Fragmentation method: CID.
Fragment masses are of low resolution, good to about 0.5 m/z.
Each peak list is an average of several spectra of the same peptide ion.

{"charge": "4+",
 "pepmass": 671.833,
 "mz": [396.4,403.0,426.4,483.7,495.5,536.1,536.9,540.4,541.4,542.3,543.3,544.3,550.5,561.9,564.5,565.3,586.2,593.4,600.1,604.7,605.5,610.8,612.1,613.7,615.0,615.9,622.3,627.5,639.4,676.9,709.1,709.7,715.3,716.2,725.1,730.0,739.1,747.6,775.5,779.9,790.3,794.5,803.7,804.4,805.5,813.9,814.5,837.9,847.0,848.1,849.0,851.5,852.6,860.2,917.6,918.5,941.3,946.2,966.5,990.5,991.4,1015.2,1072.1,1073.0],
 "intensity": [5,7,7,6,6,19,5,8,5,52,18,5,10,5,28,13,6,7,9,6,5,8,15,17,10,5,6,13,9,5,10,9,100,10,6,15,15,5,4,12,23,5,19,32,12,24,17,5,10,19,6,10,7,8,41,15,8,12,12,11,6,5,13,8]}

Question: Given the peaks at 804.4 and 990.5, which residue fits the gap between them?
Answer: A difference of 186.1 is observed; it matches tryptophan (W), residue mass 186.1.

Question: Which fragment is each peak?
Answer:
542.3	y5
851.5	y8 +GHD
426.4	y8++
966.5	y9 +D
540.4	y10++ +I
779.9	y14++
848.1	y15++ +H
941.3	y16++ +W
804.4	b6
990.5	b7 +W
564.5	b8++ +H
739.1	b11++ +VIH
803.7	b12++ +E
860.2	b13++ +I
917.6	b14++ +D
946.2	b15++ +G
1072.1	b17++ +HD
715.3	b17+++
790.3	b19+++ +PQ
813.9	b20+++ +A
847.0	b21+++ +V
639.4	y6-H2O or a5
730.0	y13++ or b11-H2O++
543.3	y5 iso1
805.5	b6 iso1
991.4	b7 iso1

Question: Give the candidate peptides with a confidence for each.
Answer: RFEAYHWHVIHEIDGHDPQAVK - confident

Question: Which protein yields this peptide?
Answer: Transketolase 2 (tktB, P33570), residues 203 to 224.